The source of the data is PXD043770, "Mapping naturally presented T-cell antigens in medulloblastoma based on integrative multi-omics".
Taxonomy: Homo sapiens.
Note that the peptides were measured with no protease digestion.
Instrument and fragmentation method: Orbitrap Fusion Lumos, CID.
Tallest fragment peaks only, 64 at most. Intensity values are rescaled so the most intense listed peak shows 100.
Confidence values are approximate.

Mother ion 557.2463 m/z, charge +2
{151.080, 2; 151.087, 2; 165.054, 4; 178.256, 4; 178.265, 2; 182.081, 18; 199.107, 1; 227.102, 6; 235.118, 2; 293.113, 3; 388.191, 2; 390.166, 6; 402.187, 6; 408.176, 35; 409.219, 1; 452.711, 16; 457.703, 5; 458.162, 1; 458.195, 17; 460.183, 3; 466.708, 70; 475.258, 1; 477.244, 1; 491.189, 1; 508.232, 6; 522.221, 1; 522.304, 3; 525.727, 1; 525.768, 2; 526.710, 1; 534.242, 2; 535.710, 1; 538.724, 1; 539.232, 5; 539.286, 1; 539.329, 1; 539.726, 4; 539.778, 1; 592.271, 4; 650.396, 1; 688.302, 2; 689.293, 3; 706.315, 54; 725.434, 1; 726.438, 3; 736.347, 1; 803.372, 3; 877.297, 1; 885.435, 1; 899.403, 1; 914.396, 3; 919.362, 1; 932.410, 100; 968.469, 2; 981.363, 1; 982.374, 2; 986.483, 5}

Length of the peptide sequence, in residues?
The peptide is 9 residues long.

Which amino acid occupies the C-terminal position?
Y, tyrosine.

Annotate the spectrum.
932.410 is b8 | 466.708 is b8^2 | 706.315 is b6 | 408.176 is y3 | 182.081 is y1 | 458.195 is b8-NH3^2 | 227.102 is PE internal | 390.166 is y3-H2O | 402.187 is b7^2 | 457.703 is b8-H2O^2 | 592.271 is b5 | 914.396 is b8-H2O | 293.113 is y2-H2O | 689.293 is b6-NH3 | 803.372 is b7 | 688.302 is b6-H2O | 235.118 is b2 | 522.221 is y4 | 199.107 is PE-CO internal | 477.244 is b4

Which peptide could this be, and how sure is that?
HPEIDNPEY (prob. 99%)